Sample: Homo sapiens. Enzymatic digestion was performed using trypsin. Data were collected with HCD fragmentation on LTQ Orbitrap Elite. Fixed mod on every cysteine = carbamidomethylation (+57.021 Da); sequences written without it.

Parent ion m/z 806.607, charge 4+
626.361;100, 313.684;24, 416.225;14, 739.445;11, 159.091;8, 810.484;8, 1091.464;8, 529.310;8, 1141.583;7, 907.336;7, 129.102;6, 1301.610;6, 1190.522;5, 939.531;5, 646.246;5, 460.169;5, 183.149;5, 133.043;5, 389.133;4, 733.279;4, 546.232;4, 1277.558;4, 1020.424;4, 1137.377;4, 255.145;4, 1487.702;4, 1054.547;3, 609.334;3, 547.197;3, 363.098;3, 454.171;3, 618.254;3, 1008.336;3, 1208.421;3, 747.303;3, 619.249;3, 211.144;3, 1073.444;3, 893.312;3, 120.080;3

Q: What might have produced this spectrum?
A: GVSSCQQCLAVSPMCAWCSDEALPLGSPR
Probability correct: 99%

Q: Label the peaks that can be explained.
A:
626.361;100 y6, 313.684;24 y6^2, 416.225;14 y4, 739.445;11 y7, 159.091;8 immonium W, 810.484;8 y8, 1091.464;8 b10, 529.310;8 y5, 1141.583;7 y11, 907.336;7 b8, 129.102;6 a2, 1301.610;6 y12, 1190.522;5 b11, 939.531;5 y9, 646.246;5 PMCAW internal, 460.169;5 PMCA internal, 183.149;5 LP-CO internal, 133.043;5 immonium C(cam), 389.133;4 PMC internal, 733.279;4 n/a, 546.232;4 n/a, 1277.558;4 b12, 1020.424;4 b9, 1137.377;4 n/a, 255.145;4 y2-NH3, 1487.702;4 y13, 1054.547;3 y10, 609.334;3 y6-NH3, 547.197;3 n/a, 363.098;3 CSD internal, 454.171;3 n/a, 618.254;3 n/a, 1008.336;3 n/a, 1208.421;3 n/a, 747.303;3 b7, 619.249;3 b6, 211.144;3 LP internal, 1073.444;3 b10-H2O, 893.312;3 n/a, 120.080;3 n/a

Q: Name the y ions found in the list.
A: y4, y5, y6, y7, y8, y9, y10, y11, y12 and y13.

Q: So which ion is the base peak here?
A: The identity of the m/z 626.361 peak is y6: the last 6 residues (PLGSPR), charge 1+.